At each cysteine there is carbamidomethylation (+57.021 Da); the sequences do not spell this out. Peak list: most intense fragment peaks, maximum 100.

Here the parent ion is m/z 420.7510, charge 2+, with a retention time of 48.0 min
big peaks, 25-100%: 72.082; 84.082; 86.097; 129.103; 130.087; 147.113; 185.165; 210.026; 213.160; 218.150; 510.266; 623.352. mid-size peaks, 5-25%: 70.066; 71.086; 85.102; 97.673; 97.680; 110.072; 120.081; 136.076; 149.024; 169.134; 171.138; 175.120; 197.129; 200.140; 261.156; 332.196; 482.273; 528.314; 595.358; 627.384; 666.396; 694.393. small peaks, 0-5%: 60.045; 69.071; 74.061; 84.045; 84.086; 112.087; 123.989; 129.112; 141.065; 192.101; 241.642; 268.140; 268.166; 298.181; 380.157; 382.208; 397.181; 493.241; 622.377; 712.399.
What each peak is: 147.113 y1, 218.150 y2, 268.140 b2, 397.181 b3, 510.266 b4, 623.352 b5, 694.393 b6, 129.103 y1-H2O, 130.087 y1-NH3, 200.140 y2-H2O, 380.157 b3-NH3, 493.241 b4-NH3, 84.045 a1, 482.273 a4, 595.358 a5, 666.396 a6, 84.082 Imm-K-NH3, 86.097 Imm-L/I, 112.087 Imm-R-NH3, 129.112 Imm-R
ID: (pyro)-QRELIAK - 0.95
Theoretical neutral mass: 839.4865 Da; Matched intensity: 52%; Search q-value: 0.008; Order not shown by the fragments: Q1-R2

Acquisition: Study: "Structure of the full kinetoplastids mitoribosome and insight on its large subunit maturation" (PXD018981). The study covers Leishmania tarentolae and Trypanosoma cruzi cruzi. The proteins had been digested by trypsin. How were the spectra acquired? On Q Exactive, using HCD.